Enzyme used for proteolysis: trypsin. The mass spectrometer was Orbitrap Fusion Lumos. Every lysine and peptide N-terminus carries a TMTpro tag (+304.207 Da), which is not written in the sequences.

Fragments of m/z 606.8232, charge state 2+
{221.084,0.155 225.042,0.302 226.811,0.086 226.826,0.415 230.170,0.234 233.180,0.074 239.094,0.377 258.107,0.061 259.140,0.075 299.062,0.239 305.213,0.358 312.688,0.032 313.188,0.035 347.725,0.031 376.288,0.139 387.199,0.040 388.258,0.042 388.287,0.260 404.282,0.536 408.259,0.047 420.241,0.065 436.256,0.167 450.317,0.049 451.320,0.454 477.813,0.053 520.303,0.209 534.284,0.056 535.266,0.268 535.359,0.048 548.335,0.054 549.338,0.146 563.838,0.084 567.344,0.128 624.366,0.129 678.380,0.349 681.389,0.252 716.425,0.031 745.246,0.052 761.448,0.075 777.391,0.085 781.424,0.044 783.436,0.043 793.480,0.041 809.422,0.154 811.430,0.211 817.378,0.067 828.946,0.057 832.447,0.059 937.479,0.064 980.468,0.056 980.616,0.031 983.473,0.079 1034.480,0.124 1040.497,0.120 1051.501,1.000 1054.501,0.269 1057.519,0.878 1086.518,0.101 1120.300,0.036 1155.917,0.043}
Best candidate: MIQ[Deamidated]MQTR (0.60)
Neutral mass: 1211.632 Da
Peak assignments:
ion	m/z
intact tag	305.213
b3	678.380
y4	535.266
b1	436.256
b4	809.422
b2	549.338
y6	777.391
y2-17	259.140
b5	937.479
a1	408.259
a4	781.424
y3-17	387.199